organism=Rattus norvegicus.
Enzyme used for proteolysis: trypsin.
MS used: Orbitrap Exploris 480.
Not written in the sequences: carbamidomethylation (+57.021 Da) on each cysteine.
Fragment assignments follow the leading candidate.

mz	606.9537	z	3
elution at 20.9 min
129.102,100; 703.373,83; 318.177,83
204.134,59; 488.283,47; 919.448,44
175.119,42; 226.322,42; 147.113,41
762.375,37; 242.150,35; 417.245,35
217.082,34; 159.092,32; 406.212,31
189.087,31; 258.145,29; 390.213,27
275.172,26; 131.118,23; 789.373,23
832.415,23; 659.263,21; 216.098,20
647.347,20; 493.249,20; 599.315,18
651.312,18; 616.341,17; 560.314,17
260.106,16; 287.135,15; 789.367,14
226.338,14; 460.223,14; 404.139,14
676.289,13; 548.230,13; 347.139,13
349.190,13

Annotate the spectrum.
y1+ = 147.113; y2+ = 204.134; y3+ = 318.177; y4+ = 417.245; y5+ = 488.283; y6+ = 616.341; y7+ = 703.373; y8+ = 832.415; y9+ = 919.448; y9++ = 460.223; b2+ = 242.150; y1-H2O+ = 129.102; y6-NH3+ = 599.315; SE-CO internal = 189.087; QS internal = 216.098; SE internal = 217.082; SQA internal = 287.135

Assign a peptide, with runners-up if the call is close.
#1 IQKDDDGQSESQAVNGK (near certain, 99%)

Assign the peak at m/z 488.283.
m/z 488.283 = y5+; the last 5 residues (AVNGK), charge 1+.

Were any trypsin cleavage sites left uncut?
1 skipped, after K3.

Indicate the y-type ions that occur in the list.
y1, y2, y3, y4, y5, y6, y7, y8 and y9.

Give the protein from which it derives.
Chromogranin-A (Chga, P10354), residues 278 to 294.